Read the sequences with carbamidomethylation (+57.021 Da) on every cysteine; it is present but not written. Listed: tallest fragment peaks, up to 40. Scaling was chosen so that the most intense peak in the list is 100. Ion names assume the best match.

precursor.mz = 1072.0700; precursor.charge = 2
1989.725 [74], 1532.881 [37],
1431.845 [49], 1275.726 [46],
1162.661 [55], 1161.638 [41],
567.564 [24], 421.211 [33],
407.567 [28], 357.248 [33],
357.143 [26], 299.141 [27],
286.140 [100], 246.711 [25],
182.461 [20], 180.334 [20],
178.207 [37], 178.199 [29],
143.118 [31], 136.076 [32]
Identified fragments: y(3) +PIK (357.248); y(10) (1161.638); b(3) +GLD (286.140); a(2) (143.118); internal YTGV (421.211); imm(Y) (136.076)
Peptide matches: {"GLDYYTGVIYEAVLTQPIK": "tentative"}
Measured neutral mass: 2142.125 Da

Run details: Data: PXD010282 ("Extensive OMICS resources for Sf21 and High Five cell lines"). The study's record names Spodoptera frugiperda and Trichoplusia ni. The sample: strain: High Five; material: cells; extract: tryptic peptides, high pH reversed-phase prefractionated; method: MaxQuant Andromeda peak list, HCD FTMS. The protease used was trypsin. Note that fragments of known charge are reported as if singly charged.